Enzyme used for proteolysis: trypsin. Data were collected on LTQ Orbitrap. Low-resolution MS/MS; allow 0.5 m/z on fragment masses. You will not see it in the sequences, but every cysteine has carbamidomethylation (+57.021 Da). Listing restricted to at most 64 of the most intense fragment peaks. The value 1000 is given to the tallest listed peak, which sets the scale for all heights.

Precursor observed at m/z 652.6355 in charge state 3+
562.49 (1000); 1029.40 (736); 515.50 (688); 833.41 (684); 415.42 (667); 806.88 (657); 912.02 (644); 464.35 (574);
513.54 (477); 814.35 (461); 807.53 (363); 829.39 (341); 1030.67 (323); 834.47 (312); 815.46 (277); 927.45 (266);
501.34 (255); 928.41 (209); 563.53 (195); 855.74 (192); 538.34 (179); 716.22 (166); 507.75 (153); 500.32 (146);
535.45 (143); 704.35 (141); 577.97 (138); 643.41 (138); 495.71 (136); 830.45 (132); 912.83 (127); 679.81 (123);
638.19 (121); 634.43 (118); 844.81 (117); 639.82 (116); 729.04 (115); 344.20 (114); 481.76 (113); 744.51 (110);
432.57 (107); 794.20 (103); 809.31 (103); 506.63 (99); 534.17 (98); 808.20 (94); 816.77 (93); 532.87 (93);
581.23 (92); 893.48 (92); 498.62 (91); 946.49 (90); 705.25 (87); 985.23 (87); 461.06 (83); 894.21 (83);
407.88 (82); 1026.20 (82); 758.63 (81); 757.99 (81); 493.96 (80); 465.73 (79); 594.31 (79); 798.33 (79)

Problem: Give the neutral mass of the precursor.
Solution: Neutral mass: 1954.885 Da; formula: (m/z − 1.00728) × 3.

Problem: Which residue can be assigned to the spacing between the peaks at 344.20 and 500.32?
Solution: The gap amounts to 156.12; the matching residue is arginine (R) at residue mass 156.10.

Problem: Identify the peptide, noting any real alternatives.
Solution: GIDRFDEPVLS(+79.97)M(+15.99)RPLD
Reliability: confident, 99%

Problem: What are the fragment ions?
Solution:
344.20 y3
500.32 y4
814.35 y6
407.88 y6^2+
927.45 y7
464.35 y7^2+
562.49 y9^2+
893.48 y14^2+
704.35 b6
833.41 b7
465.73 b8^2+
1029.40 b9
515.50 b9^2+
729.04 b12^2+
806.88 b13^2+
912.02 b15^2+
829.39 y7-H3PO4
415.42 y7-H3PO4^2+
577.97 y10-H3PO4^2+
679.81 b12-H3PO4^2+
513.54 y9-H3PO4^2+ or y8^2+
757.99 y12^2+ or b13-H3PO4^2+
815.46 y6 isotope
830.45 y7-H3PO4 isotope
834.47 b7 isotope

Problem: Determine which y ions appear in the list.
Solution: y3, y4, y6, y7, y9 and y14.

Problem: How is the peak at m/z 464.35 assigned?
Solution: m/z 464.35 is assigned as y7^2+, that is, the last 7 residues (LSMRPLD), charge 2+.